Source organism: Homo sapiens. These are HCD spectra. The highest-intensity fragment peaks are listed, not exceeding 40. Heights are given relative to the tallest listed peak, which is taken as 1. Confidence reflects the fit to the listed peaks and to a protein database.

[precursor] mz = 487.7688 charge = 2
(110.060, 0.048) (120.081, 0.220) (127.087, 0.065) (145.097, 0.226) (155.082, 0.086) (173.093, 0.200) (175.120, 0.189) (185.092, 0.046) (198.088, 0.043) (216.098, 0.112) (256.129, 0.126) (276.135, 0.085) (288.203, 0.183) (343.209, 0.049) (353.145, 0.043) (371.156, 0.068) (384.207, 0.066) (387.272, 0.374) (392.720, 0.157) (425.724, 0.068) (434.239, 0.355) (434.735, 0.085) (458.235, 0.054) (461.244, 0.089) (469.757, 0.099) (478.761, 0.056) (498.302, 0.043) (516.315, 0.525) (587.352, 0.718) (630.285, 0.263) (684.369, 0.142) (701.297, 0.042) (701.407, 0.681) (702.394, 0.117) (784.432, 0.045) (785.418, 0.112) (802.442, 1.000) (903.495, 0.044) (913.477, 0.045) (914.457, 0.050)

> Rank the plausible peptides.
ATTNAEVLR
Estimated confidence: near certain, 99%

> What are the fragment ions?
145.097 a2 | 155.082 b2-H2O | 173.093 b2 | 175.120 y1 | 198.088 TN-H2O internal | 216.098 TN internal | 256.129 b3-H2O | 288.203 y2 | 371.156 b4-NH3 | 387.272 y3 | 392.720 y7-H2O++ | 478.761 p-H2O++ | 498.302 y4-H2O | 516.315 y4 | 587.352 y5 | 684.369 y6-NH3 | 784.432 y7-H2O | 785.418 y7-NH3 | 802.442 y7 | 903.495 y8

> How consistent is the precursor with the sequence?
Taking 487.7669 as the calculated m/z, the error equals +3.9 ppm.